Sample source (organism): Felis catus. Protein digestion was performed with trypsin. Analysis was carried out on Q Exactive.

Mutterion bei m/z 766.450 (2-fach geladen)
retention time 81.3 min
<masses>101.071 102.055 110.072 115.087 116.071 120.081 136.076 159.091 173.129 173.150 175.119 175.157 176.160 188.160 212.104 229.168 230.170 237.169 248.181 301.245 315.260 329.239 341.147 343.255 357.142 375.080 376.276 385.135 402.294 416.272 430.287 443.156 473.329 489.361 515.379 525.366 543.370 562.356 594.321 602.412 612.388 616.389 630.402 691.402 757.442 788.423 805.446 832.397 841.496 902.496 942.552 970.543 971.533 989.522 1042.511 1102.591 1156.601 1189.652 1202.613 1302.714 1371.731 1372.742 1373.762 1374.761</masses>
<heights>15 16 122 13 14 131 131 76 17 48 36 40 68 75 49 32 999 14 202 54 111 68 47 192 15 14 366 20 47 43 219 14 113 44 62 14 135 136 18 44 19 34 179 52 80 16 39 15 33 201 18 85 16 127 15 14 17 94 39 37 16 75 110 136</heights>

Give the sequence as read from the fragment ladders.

The precursor is at m/z 766.450, its charge is 2+, and its neutral mass is 1530.885 Da.

The y series is read from the C-terminus and starts from water plus a proton (19.018):
y1 376.276: +357.258 = K(+229.16)
y2 562.356: +186.080 = W
y3 691.402: +129.046 = E
y4 805.446: +114.044 = N
y5 902.496: +97.050 = P
y6 989.522: +87.026 = S
y7 1102.591: +113.069 = L/I
Remaining mass between the last y ion and MH+: 429.30 = a gap (residues unknown)

b-ion series, N-terminus onward, starting at 1.007 (a proton):
b1 343.255: +342.248 = L/I with the terminal +229.16
b2 430.287: +87.032 = S
b3 543.370: +113.083 = L/I
b4 630.402: +87.032 = S
b6 841.496: +211.094 = a gap that fits N + P (order open)
b7 970.543: +129.047 = E
Subtracting water and the last b ion from MH+: 543.34 = a gap that fits K(+229.16) + W (order open)

The sequence assigned to this spectrum is (tmt)-LSLSPNEWK(tmt), and its computed mass is 1530.881 Da. Telling L from I takes more than these masses.

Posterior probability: 99%
Matched peaks: 102.055 (imm E), 159.091 (imm W), 212.104 (PN internal), 230.170 (intact tag), 315.260 (a1), 341.147 (PNE internal), 343.255 (b1), 376.276 (y1), 402.294 (a2), 430.287 (b2), 515.379 (a3), 525.366 (b3-H2O), 543.370 (b3), 562.356 (y2), 602.412 (a4), 612.388 (b4-H2O), 630.402 (b4), 691.402 (y3), 757.442 (p-H2O++), 788.423 (y4-NH3), 805.446 (y4), 841.496 (b6), 902.496 (y5), 942.552 (a7), 970.543 (b7), 971.533 (y6-H2O), 989.522 (y6), 1102.591 (y7), 1156.601 (b8), 1189.652 (y8)